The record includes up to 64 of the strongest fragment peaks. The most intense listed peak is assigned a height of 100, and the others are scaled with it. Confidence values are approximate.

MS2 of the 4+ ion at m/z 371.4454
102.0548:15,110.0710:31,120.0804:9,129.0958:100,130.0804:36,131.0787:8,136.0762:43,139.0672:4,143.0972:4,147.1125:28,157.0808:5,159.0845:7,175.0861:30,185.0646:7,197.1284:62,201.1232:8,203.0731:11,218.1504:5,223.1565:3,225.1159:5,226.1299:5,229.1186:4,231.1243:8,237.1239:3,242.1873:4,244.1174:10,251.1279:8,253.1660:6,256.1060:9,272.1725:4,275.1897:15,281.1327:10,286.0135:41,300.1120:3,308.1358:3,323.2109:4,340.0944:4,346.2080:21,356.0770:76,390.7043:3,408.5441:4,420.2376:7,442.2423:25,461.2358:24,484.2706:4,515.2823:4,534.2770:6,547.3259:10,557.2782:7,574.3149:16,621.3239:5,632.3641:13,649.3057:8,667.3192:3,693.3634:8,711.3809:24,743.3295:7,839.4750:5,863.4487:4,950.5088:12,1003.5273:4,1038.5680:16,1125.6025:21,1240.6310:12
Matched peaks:
m/z 147.1125: y1
m/z 218.1504: y2
m/z 346.2080: y4
m/z 461.2358: y5
m/z 231.1243: y5++
m/z 574.3149: y6
m/z 711.3809: y7
m/z 839.4750: y8
m/z 420.2376: y8++
m/z 484.2706: y9++
m/z 1038.5680: y10
m/z 1125.6025: y11
m/z 1240.6310: y12
m/z 201.1232: y2-NH3
m/z 693.3634: y7-H2O
m/z 950.5088: y9-NH3
m/z 102.0548: a1
m/z 110.0710: H immonium
Peptide matches:
- ELDSAQKHIDAGAK (confidence 80%)
- ELDSAQKHLDAGAK (confidence 20%)
The sequence fits with Ile and with Leu.

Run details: Digestion of the proteins employed trypsin.